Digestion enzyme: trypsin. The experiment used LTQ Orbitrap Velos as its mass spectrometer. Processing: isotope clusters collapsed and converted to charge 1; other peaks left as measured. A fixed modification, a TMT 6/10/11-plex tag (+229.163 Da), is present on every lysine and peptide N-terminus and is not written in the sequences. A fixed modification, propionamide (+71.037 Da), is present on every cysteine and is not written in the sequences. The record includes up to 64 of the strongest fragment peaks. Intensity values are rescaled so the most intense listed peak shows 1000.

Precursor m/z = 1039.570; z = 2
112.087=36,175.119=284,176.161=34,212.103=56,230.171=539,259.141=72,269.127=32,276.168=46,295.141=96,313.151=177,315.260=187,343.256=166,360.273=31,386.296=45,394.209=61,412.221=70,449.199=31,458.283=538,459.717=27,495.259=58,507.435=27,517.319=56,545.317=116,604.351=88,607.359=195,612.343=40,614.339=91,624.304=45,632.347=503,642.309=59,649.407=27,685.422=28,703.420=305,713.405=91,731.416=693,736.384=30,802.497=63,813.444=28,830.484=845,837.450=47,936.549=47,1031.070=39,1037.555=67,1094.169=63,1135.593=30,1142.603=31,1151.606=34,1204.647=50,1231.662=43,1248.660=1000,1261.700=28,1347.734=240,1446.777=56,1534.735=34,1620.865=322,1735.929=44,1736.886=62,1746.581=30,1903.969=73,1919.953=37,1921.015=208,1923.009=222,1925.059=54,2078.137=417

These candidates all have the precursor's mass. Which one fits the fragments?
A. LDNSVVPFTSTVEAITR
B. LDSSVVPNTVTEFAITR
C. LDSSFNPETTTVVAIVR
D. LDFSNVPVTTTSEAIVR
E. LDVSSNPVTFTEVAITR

Candidate B.

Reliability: 0.99
Labelled peaks: 175.12 y(1), 276.17 y(2), 607.36 y(5), 837.45 y(7), 1037.56 y(9), 1151.61 y(10), 1248.66 y(11), 1347.73 y(12), 1620.87 y(15), 343.26 b(1), 458.28 b(2), 545.32 b(3), 632.35 b(4), 731.42 b(5), 830.48 b(6), 259.14 y(2)-17, 614.34 b(4)-18, 713.41 b(5)-18, 315.26 a(1), 517.32 a(3), 604.35 a(4), 703.42 a(5), 1031.07 prec-17^2, 2078.14 prec, 212.10 internal PN, 295.14 internal PNT-18, 313.15 internal PNT, 412.22 internal VPNT, 642.31 internal PNTVTE, 112.09 immonium R-17, 230.17 whole tag